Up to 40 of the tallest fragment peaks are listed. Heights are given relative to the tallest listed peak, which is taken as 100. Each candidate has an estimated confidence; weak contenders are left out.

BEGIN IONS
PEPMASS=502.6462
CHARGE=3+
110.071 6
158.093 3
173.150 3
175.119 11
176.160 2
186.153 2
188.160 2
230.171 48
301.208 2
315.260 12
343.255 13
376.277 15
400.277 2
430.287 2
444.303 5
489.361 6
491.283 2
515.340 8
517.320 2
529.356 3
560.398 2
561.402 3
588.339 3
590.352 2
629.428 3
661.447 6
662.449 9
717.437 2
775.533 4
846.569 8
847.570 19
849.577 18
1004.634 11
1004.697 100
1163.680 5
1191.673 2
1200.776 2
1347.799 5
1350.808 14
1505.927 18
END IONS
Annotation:
m/z 175.119: y1 +R
m/z 1163.680: y9
m/z 343.255: b1 +(tmt)-I
m/z 430.287: b2 +S
m/z 529.356: b3 +V
m/z 1200.776: b8
m/z 158.093: y1-NH3
m/z 315.260: a1
m/z 1505.927: prec
m/z 230.171: intact tag
Shortlist:
  (tmt)-ISVLGK(tmt)GSMR	0.90
Modified residues: a TMT 6/10/11-plex tag on the N-terminus and a TMT 6/10/11-plex tag on K6
Elemental formula: C60[13C]8H122N16[15N]2O17S
Theoretical neutral mass: 1504.9165 Da
Mass error: +0.2 ppm
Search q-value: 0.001
From protein: KH domain-containing, RNA-binding, signal transduction-associated protein 1 (KHDRBS1, Q07666)
Position in protein: 195-204
Species: Homo sapiens
Measured neutral mass: 1504.917 Da
Order not fixed by the main ion series: L4-S8

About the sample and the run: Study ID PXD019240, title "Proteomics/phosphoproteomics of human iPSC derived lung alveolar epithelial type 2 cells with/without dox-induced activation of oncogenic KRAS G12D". The sample originates from Homo sapiens. Recorded for this sample: strain: iPSC line with NKX2-1 GFP and SFTPC tdTomato reporters; material: iPSC-derived alveolar epithelial type 2 cells; genotype: doxycycline-inducible KRAS G12D in AAVS1; extract: whole proteome; tmt mix: doxycycline vs vehicle. The sample was digested using trypsin. The experiment used Q Exactive HF-X as its mass spectrometer. The software merged each recognised isotope cluster into one peak at charge 1.